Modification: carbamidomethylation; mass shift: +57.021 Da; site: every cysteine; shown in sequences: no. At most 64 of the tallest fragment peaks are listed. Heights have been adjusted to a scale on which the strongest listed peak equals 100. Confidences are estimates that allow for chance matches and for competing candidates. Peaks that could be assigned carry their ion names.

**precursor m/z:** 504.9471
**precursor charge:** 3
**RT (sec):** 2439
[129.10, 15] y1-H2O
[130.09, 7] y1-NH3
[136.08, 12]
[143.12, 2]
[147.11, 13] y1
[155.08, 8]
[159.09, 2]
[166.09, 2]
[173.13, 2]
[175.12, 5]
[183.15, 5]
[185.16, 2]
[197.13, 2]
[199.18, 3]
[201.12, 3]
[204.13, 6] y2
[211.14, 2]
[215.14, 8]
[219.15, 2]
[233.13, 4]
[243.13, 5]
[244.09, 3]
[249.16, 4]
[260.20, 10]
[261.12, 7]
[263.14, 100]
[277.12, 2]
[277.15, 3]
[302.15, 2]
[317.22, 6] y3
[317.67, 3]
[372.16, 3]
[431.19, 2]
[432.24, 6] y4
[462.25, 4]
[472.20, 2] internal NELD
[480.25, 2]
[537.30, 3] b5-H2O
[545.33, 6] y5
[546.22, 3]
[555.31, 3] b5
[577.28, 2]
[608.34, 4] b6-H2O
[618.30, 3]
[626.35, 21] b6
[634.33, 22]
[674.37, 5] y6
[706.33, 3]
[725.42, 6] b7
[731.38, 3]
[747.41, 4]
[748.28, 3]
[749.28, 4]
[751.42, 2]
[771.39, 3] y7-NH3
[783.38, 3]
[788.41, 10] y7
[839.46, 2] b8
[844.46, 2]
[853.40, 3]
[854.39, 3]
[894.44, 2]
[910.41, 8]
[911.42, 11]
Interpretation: KPDLTAVNELDLGK
Confidence: 99%
Also possible: none
Mods: none
Molecular formula: C66H113N17O23
Precursor error: -0.0 ppm
Share of listed intensity explained: 29%

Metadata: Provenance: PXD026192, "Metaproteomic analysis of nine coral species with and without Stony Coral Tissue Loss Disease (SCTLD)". Sample conditions: organism: Meandrina meandrites; material: coral nubbin (tissue with skeleton). For digestion, trypsin was used. Instrument for these spectra: Orbitrap Fusion Lumos.